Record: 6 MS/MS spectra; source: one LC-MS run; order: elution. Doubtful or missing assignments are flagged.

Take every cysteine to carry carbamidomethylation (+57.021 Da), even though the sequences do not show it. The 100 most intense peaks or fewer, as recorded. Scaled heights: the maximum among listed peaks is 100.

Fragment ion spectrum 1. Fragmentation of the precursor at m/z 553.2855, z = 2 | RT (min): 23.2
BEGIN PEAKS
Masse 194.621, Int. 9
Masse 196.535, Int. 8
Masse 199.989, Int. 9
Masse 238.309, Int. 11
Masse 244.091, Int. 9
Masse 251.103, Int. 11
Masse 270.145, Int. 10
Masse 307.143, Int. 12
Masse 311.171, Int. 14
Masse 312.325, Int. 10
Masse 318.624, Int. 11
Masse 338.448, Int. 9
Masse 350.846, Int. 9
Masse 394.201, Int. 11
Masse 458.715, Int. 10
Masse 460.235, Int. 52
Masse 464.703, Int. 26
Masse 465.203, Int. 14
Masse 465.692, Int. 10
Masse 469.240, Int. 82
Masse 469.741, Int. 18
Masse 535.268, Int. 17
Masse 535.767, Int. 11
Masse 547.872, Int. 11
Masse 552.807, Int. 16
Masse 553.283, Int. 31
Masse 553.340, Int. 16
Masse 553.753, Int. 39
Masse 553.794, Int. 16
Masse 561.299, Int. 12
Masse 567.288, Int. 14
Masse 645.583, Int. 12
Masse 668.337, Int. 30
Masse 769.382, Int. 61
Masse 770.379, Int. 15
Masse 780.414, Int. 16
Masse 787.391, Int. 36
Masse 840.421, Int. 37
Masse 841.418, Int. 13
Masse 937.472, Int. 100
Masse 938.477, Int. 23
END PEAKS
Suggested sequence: no confident match

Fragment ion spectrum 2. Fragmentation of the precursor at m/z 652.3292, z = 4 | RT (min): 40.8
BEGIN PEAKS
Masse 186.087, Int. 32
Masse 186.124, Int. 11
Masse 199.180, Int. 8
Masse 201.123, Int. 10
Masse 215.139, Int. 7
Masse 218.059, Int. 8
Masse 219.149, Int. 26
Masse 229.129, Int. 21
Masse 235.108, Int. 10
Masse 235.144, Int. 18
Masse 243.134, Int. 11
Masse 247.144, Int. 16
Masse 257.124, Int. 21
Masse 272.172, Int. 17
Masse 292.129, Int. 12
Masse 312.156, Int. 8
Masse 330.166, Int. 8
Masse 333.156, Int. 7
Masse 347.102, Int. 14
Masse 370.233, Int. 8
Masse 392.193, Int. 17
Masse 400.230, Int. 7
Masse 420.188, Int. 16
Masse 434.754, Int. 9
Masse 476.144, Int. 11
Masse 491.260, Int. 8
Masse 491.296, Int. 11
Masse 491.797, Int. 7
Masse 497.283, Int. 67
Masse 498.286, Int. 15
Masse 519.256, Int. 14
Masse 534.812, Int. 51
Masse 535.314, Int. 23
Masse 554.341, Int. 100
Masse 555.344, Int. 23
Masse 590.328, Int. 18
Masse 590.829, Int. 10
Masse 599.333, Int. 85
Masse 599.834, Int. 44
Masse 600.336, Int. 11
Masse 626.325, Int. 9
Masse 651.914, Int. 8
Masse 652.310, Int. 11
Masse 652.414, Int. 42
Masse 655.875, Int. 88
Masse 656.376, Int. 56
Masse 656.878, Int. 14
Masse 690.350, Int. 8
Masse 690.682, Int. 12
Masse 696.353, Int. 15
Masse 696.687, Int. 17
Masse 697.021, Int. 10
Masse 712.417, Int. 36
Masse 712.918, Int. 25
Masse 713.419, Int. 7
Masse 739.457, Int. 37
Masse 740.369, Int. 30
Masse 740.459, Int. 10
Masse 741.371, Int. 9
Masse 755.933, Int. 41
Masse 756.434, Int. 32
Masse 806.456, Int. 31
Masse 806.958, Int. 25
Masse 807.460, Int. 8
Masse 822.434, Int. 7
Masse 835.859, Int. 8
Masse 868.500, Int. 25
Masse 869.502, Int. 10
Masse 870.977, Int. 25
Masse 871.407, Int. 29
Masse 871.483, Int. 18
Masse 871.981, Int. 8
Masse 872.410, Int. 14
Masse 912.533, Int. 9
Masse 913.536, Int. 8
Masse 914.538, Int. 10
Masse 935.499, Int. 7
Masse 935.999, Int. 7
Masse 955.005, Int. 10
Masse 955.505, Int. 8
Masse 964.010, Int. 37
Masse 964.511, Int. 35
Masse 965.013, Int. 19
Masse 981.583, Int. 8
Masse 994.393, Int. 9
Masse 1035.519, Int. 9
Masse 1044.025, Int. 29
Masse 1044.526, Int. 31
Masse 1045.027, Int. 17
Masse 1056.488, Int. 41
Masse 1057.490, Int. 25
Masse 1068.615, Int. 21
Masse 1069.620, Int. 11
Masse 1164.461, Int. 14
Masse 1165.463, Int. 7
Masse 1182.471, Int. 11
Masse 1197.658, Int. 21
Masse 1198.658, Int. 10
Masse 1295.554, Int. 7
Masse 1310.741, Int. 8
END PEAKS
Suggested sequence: no peptide assigned
Some peaks fit a peptide that may have been co-isolated: GAGAYVCGEETSLIESLEGKPGKPR (4+), giving b3 at 186.087 | b4 at 257.124 | y2 at 272.172 | b5 at 420.188 | b6 at 519.256 | y5 at 554.341 | y7 at 739.457 | y8 at 868.500 | y9 at 981.583 | b10 at 994.393 | y10 at 1068.615 | b12 at 1182.471 | y11 at 1197.658 | b13 at 1295.554 | y12 at 1310.741

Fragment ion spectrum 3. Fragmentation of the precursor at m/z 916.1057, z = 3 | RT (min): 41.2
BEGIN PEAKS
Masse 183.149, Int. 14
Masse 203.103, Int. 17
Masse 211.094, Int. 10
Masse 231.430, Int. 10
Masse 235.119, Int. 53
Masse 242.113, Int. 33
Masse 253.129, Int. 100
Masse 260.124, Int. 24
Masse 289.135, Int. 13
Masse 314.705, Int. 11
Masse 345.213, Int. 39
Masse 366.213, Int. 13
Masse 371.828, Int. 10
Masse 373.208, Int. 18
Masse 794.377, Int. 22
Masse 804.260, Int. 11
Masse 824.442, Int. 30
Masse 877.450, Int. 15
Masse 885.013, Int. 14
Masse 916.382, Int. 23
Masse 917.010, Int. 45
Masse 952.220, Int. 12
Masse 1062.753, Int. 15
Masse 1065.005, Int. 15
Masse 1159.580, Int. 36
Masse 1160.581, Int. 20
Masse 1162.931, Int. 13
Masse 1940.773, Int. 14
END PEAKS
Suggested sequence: not identified

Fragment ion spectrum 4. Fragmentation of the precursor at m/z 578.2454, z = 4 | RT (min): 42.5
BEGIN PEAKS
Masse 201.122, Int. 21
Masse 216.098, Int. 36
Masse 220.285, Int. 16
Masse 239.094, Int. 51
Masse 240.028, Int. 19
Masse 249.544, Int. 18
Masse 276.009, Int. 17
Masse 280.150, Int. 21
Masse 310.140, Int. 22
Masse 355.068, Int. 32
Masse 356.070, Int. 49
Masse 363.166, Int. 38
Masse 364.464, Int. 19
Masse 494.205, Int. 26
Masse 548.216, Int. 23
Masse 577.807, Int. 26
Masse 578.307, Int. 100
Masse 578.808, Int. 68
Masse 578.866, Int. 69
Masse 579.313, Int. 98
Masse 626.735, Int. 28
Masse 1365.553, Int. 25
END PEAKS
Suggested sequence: none found

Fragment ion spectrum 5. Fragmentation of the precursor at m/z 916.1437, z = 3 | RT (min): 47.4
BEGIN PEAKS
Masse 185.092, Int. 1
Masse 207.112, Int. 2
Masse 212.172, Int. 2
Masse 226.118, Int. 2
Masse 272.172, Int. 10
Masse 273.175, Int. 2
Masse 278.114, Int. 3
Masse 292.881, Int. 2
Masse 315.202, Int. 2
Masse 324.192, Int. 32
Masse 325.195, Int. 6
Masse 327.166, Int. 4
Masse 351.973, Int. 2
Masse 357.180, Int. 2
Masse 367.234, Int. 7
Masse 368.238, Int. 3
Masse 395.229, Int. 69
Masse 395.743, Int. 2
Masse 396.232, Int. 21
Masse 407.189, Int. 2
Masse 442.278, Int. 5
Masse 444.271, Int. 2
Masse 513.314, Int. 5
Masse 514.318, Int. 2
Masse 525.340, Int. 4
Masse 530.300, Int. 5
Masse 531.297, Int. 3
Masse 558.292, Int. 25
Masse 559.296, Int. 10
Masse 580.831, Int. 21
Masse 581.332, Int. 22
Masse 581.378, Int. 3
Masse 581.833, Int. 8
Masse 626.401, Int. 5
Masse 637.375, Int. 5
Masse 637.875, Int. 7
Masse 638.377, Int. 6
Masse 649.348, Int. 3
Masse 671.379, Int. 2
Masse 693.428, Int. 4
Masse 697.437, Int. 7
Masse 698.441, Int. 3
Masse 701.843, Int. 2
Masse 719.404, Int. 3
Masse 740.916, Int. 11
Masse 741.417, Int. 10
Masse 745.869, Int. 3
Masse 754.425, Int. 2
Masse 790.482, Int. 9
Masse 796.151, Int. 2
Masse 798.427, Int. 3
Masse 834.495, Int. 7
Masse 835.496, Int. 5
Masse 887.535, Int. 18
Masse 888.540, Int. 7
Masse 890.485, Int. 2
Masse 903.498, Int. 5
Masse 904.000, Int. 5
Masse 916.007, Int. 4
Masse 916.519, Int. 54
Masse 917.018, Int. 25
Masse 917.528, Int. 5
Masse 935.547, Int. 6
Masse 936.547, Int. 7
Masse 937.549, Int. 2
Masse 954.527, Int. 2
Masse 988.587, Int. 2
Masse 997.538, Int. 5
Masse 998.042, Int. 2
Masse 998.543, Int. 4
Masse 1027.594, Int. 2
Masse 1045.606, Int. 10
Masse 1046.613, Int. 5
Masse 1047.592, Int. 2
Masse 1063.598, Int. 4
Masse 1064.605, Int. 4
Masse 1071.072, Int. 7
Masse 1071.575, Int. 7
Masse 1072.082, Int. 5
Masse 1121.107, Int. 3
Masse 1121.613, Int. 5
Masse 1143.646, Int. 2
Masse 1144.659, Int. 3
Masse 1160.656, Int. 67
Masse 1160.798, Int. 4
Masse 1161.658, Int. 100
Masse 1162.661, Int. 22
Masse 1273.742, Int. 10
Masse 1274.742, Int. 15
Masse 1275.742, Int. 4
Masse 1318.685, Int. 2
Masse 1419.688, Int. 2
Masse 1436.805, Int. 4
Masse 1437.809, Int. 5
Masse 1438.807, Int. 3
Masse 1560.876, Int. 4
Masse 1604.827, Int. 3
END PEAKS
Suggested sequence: no reliable match

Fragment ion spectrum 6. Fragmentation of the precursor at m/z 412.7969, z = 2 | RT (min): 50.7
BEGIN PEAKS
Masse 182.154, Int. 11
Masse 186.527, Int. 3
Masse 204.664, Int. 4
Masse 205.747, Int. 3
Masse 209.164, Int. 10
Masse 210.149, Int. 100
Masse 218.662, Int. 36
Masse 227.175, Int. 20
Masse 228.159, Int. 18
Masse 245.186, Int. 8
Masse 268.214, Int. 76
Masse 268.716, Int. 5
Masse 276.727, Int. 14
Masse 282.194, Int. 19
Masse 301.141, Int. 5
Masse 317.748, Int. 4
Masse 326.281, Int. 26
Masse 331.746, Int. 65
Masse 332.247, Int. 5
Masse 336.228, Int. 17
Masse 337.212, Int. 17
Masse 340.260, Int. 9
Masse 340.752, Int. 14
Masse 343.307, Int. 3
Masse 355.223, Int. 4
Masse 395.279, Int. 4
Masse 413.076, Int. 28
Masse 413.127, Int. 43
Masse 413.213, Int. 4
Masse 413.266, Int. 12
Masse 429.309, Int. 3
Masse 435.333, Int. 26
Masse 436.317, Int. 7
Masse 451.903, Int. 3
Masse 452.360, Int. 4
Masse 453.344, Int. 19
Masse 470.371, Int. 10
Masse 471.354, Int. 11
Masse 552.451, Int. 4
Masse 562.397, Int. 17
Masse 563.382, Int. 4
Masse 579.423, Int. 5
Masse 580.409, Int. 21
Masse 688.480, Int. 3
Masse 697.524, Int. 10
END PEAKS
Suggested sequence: none found

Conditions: The analysed material came from Thermochaetoides thermophila. Mitochondrial complex I was purified from the thermophilic fungus Chaetomium thermophilum for a cryo-EM structure study. A single proteomic run checks the protein composition of the purified complex. Experimental condition: material: purified mitochondrial complex I. Enzyme used for proteolysis: trypsin. Instrument and fragmentation method: Orbitrap Fusion Lumos, HCD.